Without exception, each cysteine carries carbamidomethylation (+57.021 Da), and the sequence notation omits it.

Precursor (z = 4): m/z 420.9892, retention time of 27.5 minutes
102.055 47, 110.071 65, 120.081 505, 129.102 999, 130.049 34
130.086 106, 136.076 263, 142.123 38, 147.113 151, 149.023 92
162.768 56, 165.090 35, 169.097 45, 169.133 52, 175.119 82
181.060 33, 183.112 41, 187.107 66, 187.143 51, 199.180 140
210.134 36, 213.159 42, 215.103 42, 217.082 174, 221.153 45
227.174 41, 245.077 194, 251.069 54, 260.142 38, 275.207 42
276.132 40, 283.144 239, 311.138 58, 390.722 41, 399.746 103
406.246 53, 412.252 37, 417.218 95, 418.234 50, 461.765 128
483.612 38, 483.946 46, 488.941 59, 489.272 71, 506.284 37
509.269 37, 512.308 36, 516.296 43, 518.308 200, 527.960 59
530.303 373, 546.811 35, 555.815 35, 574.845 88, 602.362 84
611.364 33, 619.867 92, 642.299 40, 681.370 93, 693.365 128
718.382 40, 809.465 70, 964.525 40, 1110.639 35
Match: VDEVKSTIKFQMKK
P(correct): 0.99
Molecular formula: C75H129N19O22S
Theoretical neutral mass: 1679.9280 Da
Mass error: -0.2 ppm
Bonds covered: 10 of 13
Source protein: Large ribosomal subunit protein uL1 (RPL10A, P62906)
Organism: Homo sapiens
Precursor neutral mass: 1679.928 Da
Stretches of unproven order: E3-V4, T7-I8, F10-Q11
Ion assignments: 102.055: imm(E); 120.081: imm(F); 129.102: y1-H2O; 130.086: y1-NH3; 147.113: y1; 187.107: a2; 215.103: b2; 275.207: y2; 406.246: y3; 512.308: y8^2; 516.296: y4-H2O; 527.960: y13^3; 546.811: y9-H2O^2; 555.815: y9^2; 611.364: y10-NH3^2; 619.867: y10^2; 681.370: y5; 809.465: y6; 1110.639: y9

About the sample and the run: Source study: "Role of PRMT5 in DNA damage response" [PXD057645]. The material is from Homo sapiens. Experimental condition: treatment: untreated. Digested with trypsin. Run on Orbitrap Exploris 240, fragmented with HCD.